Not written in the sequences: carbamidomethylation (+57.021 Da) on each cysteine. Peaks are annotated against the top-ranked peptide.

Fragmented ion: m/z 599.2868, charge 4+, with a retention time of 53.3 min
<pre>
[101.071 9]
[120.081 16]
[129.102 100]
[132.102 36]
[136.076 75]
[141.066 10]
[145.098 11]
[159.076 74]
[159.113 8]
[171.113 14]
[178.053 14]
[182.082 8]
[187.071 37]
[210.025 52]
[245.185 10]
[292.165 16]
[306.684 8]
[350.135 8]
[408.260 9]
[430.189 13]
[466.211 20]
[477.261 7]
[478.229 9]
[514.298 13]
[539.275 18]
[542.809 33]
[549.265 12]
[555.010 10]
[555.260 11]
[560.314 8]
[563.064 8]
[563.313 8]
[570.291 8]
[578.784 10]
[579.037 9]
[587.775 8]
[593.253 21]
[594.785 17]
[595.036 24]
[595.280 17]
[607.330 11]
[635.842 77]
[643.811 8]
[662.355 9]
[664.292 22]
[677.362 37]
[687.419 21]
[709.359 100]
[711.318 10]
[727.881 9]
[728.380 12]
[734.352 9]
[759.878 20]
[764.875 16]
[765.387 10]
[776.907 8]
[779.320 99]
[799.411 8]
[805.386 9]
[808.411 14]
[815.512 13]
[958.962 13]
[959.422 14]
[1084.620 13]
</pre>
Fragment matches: imm(Q) = 101.071, y1 = 132.102, imm(Y) = 136.076, a2 = 159.076, b2 = 187.071, y2 = 245.185, int. YK = 292.165, b3 = 350.135, y7 2+ = 408.260, b4 = 478.229, y9 2+ = 514.298, y15 3+ = 539.275, y10 2+ = 542.809, b5 = 549.265, parent-H2O 4+ = 594.785, parent-NH3 4+ = 595.036, y11 2+ = 607.330, y12 2+ = 635.842, b6 = 664.292, y13-CH4SO 2+ = 677.362, y6 = 687.419, y13 2+ = 709.359, y14-CH4SO 2+ = 727.881, y14-CH4SO 2+ isotope = 728.380, y14 2+ = 759.878, b7 = 779.320, y15-H2O 2+ = 799.411, y15 2+ = 808.411, y7 = 815.512, y18 2+ = 958.962, b9-H2O = 959.422, y10 = 1084.620
Proposed peptide: DAYKADDPTM(ox)GEGPDKARSQLL
Reliability: secure
Modifications: oxidation on M10
Elemental formula: C100H160N28O38S
Calculated mass: 2393.1169 Da
Precursor error: +0.5 ppm
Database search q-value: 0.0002
Protein match: Syntaxin-binding protein 1 (STXBP1, P61764)
Residues: 210-231
Precursor neutral mass: 2393.118 Da
Order not shown by the fragments: D1-A2, P14-D15, A17-Q20

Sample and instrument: Sample species: Homo sapiens. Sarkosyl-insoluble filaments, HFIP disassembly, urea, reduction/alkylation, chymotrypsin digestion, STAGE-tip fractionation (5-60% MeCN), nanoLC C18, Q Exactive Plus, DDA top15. Sample conditions: material: prefrontal cortex, sarkosyl-insoluble filament extract; clinical group: FTLD-TDP type C; extract: sarkosyl-insoluble, chymotrypsin digest; fraction: 2. Digestion enzyme: chymotrypsin. Fragmentation was carried out by HCD, with Q Exactive Plus as the instrument.